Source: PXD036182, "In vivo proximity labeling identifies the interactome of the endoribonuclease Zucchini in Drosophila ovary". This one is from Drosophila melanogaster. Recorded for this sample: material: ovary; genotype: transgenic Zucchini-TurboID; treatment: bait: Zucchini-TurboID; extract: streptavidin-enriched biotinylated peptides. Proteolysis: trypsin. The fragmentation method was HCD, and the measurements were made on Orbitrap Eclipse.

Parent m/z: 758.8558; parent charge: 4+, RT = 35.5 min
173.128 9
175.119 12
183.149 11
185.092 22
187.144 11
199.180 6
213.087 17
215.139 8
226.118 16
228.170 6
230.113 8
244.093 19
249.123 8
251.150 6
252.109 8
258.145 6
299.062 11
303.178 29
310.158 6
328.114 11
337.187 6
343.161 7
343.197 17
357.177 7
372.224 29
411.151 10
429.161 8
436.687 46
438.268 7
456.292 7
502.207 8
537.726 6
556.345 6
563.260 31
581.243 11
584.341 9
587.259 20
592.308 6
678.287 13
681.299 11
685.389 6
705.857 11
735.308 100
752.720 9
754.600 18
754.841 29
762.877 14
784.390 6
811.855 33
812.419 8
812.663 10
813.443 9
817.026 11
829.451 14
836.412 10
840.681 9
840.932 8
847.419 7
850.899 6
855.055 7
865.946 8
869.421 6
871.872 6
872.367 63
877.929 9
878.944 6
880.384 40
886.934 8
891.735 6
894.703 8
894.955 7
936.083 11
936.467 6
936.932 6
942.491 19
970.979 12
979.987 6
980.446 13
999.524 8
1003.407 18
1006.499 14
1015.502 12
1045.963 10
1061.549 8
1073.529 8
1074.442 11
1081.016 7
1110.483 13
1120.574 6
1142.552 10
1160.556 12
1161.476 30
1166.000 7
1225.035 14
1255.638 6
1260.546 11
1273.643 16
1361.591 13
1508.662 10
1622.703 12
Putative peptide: KVDQLTQEMSIHNFTVSAMHGDMEQR
Probability: 99%
PTMs: none | Calculated monoisotopic mass: 3031.3950 Da | Precursor mass error: -0.3 ppm | Intensity explained: 74% | Bonds covered: 22 of 25 | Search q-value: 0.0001
Labelled peaks:
175.119  y1
303.178  y2
563.260  y4
678.287  y5
735.308  y6
872.367  y7
436.687  y7^2
1003.407  y8
502.207  y8^2
1074.442  y9
537.726  y9^2
1161.476  y10
581.243  y10^2
1260.546  y11
1361.591  y12
681.299  y12^2
1508.662  y13
754.841  y13^2
1622.703  y14
811.855  y14^2
880.384  y15^2
587.259  y15^3
936.932  y16^2
980.446  y17^2
1045.963  y18^2
1110.483  y19^2
1225.035  y21^2
817.026  y21^3
228.170  b2
343.197  b3
584.341  b5
685.389  b6
813.443  b7
942.491  b8
1073.529  b9
1160.556  b10
1273.643  b11
705.857  b12^2
762.877  b13^2
836.412  b14^2
886.934  b15^2
936.467  b16^2
979.987  b17^2
1015.502  b18^2
1081.016  b19^2
871.872  y15-NH3^2
1166.000  y20-NH3^2
1142.552  b10-H2O
1255.638  b11-H2O
877.929  b15-H2O^2
970.979  b17-H2O^2
1006.499  b18-H2O^2
556.345  a5
754.600  precursor-NH3^4
187.144  int(LT-CO)
215.139  int(LT)
230.113  int(TQ)
244.093  int(DQ)
249.123  int(FT)
251.150  int(IH)
252.109  int(HN)
258.145  int(VSA)
343.161  int(VDQ)
357.177  int(DQL)